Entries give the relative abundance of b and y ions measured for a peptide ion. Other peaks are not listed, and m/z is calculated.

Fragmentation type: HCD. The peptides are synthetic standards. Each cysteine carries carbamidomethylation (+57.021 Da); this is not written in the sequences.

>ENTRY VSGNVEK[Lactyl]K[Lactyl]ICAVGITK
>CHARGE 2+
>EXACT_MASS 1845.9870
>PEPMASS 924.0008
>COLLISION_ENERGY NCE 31
• 147.113|39 (y1)
• 187.108|24 (b2)
• 244.129|29 (b3)
• 248.160|95 (y2)
• 358.172|66 (b4)
• 361.245|11 (y3)
• 418.266|100 (y4)
• 457.241|32 (b5)
• 517.334|29 (y5)
• 586.283|8 (b6)
• 588.372|31 (y6)
• 665.837|19 (b11^2)
• 743.882|5 (b13^2)
• 748.402|2 (y7)
• 786.399|16 (b7)
• 986.515|7 (b8)
• 1099.599|2 (b9)
• 1429.736|7 (b12)

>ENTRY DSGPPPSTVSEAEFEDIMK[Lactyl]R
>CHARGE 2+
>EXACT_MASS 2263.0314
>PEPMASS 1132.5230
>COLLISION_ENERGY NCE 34
• 175.119|20 (y1)
• 260.088|4 (b3)
• 357.140|29 (b4)
• 375.235|10 (y2)
• 454.193|14 (b5)
• 506.276|15 (y3)
• 619.360|42 (y4)
• 638.278|2 (b7)
• 670.314|3 (y10^2)
• 734.387|16 (y5)
• 739.326|3 (b8)
• 838.394|3 (b9)
• 863.429|12 (y6)
• 905.930|6 (y15^2)
• 954.456|84 (y16^2)
• 1002.983|47 (y17^2)
• 1010.498|33 (y7)
• 1031.494|6 (y18^2)
• 1139.540|18 (y8)
• 1210.577|39 (y9)
• 1339.620|18 (y10)
• 1426.652|100 (y11)
• 1525.720|42 (y12)
• 1626.768|28 (y13)
• 1713.800|12 (y14)
• 1810.853|51 (y15)
• 1907.906|46 (y16)

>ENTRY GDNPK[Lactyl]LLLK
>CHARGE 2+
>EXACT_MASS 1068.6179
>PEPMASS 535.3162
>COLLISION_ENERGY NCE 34
• 147.113|43 (y1)
• 173.056|21 (b2)
• 260.197|32 (y2)
• 287.099|7 (b3)
• 343.744|1 (y5^2)
• 373.281|21 (y3)
• 384.151|3 (b4)
• 392.271|69 (y6^2)
• 449.292|5 (y7^2)
• 486.365|40 (y4)
• 584.267|1 (b5)
• 686.481|24 (y5)
• 697.352|2 (b6)
• 783.534|100 (y6)
• 810.436|1 (b7)
• 897.577|12 (y7)
• 923.520|1 (b8)

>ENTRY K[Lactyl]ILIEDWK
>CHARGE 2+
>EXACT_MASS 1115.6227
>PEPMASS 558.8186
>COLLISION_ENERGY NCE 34
• 147.113|19 (y1)
• 314.207|38 (b2)
• 333.192|70 (y2)
• 427.292|21 (b3)
• 448.219|19 (y3)
• 577.262|26 (y4)
• 690.346|25 (y5)
• 803.430|100 (y6)
• 916.514|18 (y7)

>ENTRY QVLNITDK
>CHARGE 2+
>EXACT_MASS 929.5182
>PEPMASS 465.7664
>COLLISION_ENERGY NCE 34
• 147.113|89 (y1)
• 228.134|100 (b2)
• 262.140|9 (y2)
• 341.218|15 (b3)
• 363.187|21 (y3)
• 476.271|17 (y4)
• 703.398|32 (y6)

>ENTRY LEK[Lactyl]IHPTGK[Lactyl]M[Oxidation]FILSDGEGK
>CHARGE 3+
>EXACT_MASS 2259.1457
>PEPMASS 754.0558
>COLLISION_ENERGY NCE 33
• 147.113|5 (y1)
• 204.134|31 (y2)
• 243.134|15 (b2)
• 333.177|5 (y3)
• 353.174|1 (y7^2)
• 390.198|37 (y4)
• 443.250|30 (b3)
• 483.251|1 (y9^2)
• 505.225|19 (y5)
• 556.334|5 (b4)
• 574.819|22 (b9^2)
• 592.257|59 (y6)
• 648.337|21 (b10^2)
• 656.826|1 (y11^2)
• 693.393|23 (b5)
• 705.341|100 (y7)
• 721.871|4 (b11^2)
• 778.413|3 (b12^2)
• 784.387|8 (y14^2)
• 818.425|36 (y8)
• 852.917|5 (y15^2)
• 891.493|3 (b7)
• 909.459|1 (y16^2)
• 948.515|6 (b8)
• 965.494|28 (y9)
• 1009.517|10 (y17^2)
• 1074.038|5 (y18^2)
• 1112.529|6 (y10)
• 1148.631|24 (b9)
• 1295.666|13 (b10)
• 1312.645|1 (y11)
• 1369.667|3 (y12)
• 1442.735|8 (b11)
• 1470.714|2 (y13)
• 1555.819|2 (b12)
• 1567.767|7 (y14)

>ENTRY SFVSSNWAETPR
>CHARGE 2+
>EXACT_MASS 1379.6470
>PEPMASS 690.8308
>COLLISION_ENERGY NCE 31
• 175.119|20 (y1)
• 235.108|100 (b2)
• 272.172|24 (y2)
• 334.176|19 (b3)
• 373.219|17 (y3)
• 421.208|1 (b4)
• 437.214|1 (y7^2)
• 502.262|10 (y4)
• 524.246|2 (y9^2)
• 573.299|31 (y5)
• 622.283|1 (b6)
• 759.378|24 (y6)
• 808.362|2 (b7)
• 873.421|19 (y7)
• 960.453|18 (y8)
• 1047.485|70 (y9)
• 1146.554|22 (y10)

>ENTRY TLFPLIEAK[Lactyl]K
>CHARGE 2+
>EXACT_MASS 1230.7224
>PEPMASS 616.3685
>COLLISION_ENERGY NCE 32
• 147.113|68 (y1)
• 215.139|100 (b2)
• 347.229|16 (y2)
• 362.207|18 (b3)
• 418.266|7 (y3)
• 435.768|28 (y7^2)
• 509.303|25 (y8^2)
• 547.309|21 (y4)
• 660.393|20 (y5)
• 773.477|23 (y6)
• 870.529|96 (y7)
• 1017.598|10 (y8)

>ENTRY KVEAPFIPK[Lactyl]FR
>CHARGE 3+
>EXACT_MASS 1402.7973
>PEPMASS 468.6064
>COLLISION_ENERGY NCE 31
• 175.119|14 (y1)
• 228.171|3 (b2)
• 263.155|3 (b5^2)
• 310.182|42 (y4^2)
• 322.187|7 (y2)
• 336.689|1 (b6^2)
• 357.213|2 (b3)
• 428.250|9 (b4)
• 522.303|8 (y3)
• 525.303|8 (b5)
• 619.356|100 (y4)
• 638.358|1 (y10^2)
• 672.372|37 (b6)
• 732.440|1 (y5)
• 785.456|12 (b7)

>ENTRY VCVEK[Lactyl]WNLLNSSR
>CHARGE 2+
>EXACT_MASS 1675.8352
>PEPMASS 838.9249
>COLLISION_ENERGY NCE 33
• 175.119|19 (y1)
• 262.151|7 (y2)
• 349.183|17 (y3)
• 463.226|31 (y4)
• 576.310|36 (y5)
• 689.394|20 (y6)
• 803.437|65 (y7)
• 989.516|100 (y8)
• 1189.632|51 (y9)
• 1318.675|65 (y10)
• 1417.743|45 (y11)